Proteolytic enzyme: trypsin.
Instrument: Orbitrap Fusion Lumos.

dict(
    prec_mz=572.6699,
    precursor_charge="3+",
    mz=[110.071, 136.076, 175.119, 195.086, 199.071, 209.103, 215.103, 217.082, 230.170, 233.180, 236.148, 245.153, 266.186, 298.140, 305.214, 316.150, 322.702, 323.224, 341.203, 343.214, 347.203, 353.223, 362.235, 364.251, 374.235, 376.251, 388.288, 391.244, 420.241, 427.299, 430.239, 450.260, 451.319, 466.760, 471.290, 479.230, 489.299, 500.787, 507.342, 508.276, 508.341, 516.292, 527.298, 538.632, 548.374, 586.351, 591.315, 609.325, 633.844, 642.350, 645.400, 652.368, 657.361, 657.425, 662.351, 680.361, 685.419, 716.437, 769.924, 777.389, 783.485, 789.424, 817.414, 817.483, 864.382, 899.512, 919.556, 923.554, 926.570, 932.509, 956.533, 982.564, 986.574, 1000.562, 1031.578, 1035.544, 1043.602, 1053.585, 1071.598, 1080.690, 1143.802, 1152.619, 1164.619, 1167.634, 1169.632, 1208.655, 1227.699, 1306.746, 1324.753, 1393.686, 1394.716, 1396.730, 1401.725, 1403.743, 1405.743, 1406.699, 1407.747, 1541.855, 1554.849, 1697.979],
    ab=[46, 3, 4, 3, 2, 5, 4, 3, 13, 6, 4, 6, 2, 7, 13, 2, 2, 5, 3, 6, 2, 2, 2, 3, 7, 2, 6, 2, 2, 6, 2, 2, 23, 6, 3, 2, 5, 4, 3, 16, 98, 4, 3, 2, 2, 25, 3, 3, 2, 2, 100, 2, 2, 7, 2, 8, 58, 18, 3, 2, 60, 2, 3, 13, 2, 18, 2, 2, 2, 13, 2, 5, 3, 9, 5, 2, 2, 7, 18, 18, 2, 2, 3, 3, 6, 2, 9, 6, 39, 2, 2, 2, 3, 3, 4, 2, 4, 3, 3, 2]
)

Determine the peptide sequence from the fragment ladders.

The precursor at m/z 572.6699, charge 3+, has a neutral mass of 1714.988 Da.

y-ion ladder, read starting at the C-terminus, from H2O plus a proton (19.018):
y1 451.319: +432.301 = K(+304.21)
y2 508.341: +57.022 = G
y3 645.400: +137.059 = H
y4 716.437: +71.037 = A
y5 817.483: +101.046 = T
y6 932.509: +115.026 = D
y7 1031.578: +99.069 = V
y9 1227.699: +196.121 = possibly P + V
y10 1324.753: +97.054 = P
Subtract the last y ion from the whole peptide (MH+): 391.24 = S with the terminal +304.21

b series, N-terminal end first, starting from the mass of a proton (1.007):
b2 489.299: +488.292 = possibly P + S, after taking off the terminal +304.21
b3 586.351: +97.052 = P
b4 685.419: +99.068 = V
b6 899.512: +214.093 = possibly D + V
b7 1000.562: +101.050 = T
b8 1071.598: +71.036 = A
b9 1208.655: +137.057 = H
Interval from the last b ion to the full peptide (MH+ less H2O): 489.33 = possibly G + K(+304.21)

The assignment is (tmtpro)-SPPVVDTAHGK(tmtpro), and calculation gives its mass as 1714.986 Da.

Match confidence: very high
Annotation:
imm H	110.071
int. HG	195.086
int. DT-H2O	199.071
int. AH	209.103
int. VD	215.103
int. DT	217.082
int. VDT-H2O	298.140
tag ion	305.214
int. VDT	316.150
a1	364.251
y1	451.319
y6 2+	466.760
b2-H2O	471.290
b2	489.299
int. PPVVD	508.276
y2	508.341
y7 2+	516.292
b3	586.351
int. PPVVDT	609.325
y3	645.400
a4	657.425
b4	685.419
y4	716.437
y5	817.483
b6	899.512
y6	932.509
b7	1000.562
y7	1031.578
a8	1043.602
b8-H2O	1053.585
b8	1071.598
b9	1208.655
y9	1227.699
y10-H2O	1306.746
y10	1324.753